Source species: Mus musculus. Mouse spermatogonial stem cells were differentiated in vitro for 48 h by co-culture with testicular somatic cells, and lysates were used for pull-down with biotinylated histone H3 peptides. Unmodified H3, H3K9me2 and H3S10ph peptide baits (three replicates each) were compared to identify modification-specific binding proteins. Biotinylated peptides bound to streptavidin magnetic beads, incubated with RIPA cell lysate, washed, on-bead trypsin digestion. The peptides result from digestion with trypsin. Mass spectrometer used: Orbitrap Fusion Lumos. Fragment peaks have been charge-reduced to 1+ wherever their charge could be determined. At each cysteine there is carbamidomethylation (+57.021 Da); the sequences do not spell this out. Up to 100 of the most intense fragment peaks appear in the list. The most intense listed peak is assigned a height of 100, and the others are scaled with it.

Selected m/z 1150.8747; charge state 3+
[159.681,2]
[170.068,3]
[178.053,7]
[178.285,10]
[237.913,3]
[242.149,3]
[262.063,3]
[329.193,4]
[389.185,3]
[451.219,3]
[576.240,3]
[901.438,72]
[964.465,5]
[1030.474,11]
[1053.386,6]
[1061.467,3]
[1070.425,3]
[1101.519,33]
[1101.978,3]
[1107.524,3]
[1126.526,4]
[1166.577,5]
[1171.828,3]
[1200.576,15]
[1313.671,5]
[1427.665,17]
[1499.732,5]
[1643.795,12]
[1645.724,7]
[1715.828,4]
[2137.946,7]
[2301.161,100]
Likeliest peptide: QGHPSTGEM(ox)EPATGVQLAGSGELVAEPGPSSTEAR - 0.60; alternatively something unlisted - 0.40
Marked peaks:
mz,ion
901.438,y_9
451.219,y_9 2+
1030.474,y_10
1101.519,y_11
1200.576,y_12
1313.671,y_13
1499.732,y_15
1643.795,y_17
1070.425,b_10
2137.946,b_22
1053.386,b_10-NH3
242.149,QL internal